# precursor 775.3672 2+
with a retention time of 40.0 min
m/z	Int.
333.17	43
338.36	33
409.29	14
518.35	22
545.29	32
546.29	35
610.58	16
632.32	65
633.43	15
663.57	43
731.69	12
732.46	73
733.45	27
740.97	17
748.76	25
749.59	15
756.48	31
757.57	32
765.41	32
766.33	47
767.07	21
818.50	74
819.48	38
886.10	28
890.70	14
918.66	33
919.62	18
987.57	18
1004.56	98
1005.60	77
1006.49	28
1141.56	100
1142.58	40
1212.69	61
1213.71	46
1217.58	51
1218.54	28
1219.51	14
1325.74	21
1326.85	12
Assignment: SHIAHWWSPDGTR
Confidence in the match: 0.99
Modified residues: none; Molecular formula: C70H96N22O19; Calculated mass: 1548.7222 Da; Bonds covered: 8 of 12; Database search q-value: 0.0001
Annotation: 333.17: y3 | 545.29: y5 | 632.32: y6 | 818.50: y7 | 1004.56: y8 | 1141.56: y9 | 1212.69: y10 | 1325.74: y11 | 663.57: y11(2+) | 338.36: b3 | 409.29: b4 | 546.29: b5 | 732.46: b6 | 918.66: b7 | 1217.58: b10 | 518.35: a5 | 987.57: b8-18 or y8-17 | 766.33: precursor-18(2+) | 633.43: y6 isotope | 733.45: b6 isotope | 819.48: y7 isotope | 919.62: b7 isotope | 1142.58: y9 isotope | 1213.71: y10 isotope | 1218.54: b10 isotope | 1326.85: y11 isotope

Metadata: Sample source (organism): Mus musculus. Experimental condition: run type: fraction series; material: brain; extract: whole proteome, in-gel tryptic digest; fraction: 5. enzyme=trypsin. MS instrument: LTQ Orbitrap | fragmentation: CID. Low-resolution MS/MS; allow 0.5 m/z on fragment masses.